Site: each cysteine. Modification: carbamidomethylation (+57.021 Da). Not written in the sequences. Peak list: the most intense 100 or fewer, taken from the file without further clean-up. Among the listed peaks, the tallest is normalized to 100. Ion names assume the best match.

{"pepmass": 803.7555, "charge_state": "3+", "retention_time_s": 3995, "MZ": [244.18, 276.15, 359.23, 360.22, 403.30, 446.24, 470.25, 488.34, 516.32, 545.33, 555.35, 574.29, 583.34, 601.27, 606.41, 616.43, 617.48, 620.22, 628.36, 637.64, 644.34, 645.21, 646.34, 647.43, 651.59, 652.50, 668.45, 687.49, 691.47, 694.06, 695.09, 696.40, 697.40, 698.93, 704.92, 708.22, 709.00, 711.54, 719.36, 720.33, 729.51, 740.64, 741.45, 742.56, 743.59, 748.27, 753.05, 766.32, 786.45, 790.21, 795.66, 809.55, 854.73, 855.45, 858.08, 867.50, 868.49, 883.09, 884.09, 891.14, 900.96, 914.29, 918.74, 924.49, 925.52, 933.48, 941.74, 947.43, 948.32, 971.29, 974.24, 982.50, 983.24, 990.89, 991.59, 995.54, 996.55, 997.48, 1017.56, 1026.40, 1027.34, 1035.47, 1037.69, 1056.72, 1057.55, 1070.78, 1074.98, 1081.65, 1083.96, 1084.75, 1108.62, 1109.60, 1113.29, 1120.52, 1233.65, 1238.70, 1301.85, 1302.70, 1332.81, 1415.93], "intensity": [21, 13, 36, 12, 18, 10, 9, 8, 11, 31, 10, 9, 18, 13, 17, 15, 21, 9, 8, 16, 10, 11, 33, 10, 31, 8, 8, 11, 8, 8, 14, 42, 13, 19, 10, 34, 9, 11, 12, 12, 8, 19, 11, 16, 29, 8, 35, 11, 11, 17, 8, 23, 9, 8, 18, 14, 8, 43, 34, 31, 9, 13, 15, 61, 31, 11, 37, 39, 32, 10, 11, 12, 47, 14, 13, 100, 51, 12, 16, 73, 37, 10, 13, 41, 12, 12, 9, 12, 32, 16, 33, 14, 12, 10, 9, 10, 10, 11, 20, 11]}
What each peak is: y2 +PK (244.18) | y3 +D (359.23) | y4 +S (446.24) | y5 +V (545.33) | y6 +T (646.34) | y7 +Y (809.55) | y8 +D (924.49) | y9 +A (995.54) | y10 +I (1108.62) | y16^2 (914.29) | y19^2 +AEI (1070.78) | b5 (470.25) | b6 +I (583.34) | b7 +L (696.40) | b10 +KEQ (1081.65) | b12 +GY (1301.85) | b12^2 (651.59) | b13^2 +I (708.22) | b14^2 +A (743.59) | b17^2 +DYT (933.48) | b18^2 +V (982.50) | b19^2 +S (1026.40) | b20^2 +D (1083.96) | y6-H2O (628.36) | a7 (668.45) | y3 M+1 (360.22) | y6 M+1 (647.43) | b7 M+1 (697.40) | y8 M+1 (925.52) | y9 M+1 (996.55) | y10 M+1 (1109.60)
Suggested sequence: VGIAEILKEQGYIADYTVSDPK, 99%
Molecular formula: C109H173N25O36
Theoretical neutral mass: 2408.2475 Da
Error: -1.2 ppm
Explained intensity: 43%
Bond coverage: 14 of 21
From protein: Small ribosomal subunit protein uS8 (rpsH, U1GDM9)
Species: Cutibacterium granulosum
Observed mass: 2408.245 Da
Residues whose order the peaks leave open: V1-I3, A4-E5, K8-Q10, G11-Y12, P21-K22

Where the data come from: In terms of species, the sample is from Cutibacterium granulosum DSM 20700. Proteins were proteolysed with trypsin. The measurements used Orbitrap Fusion Lumos as the mass spectrometer and CID for fragmentation. Fragment masses are of low resolution, good to about 0.5 m/z.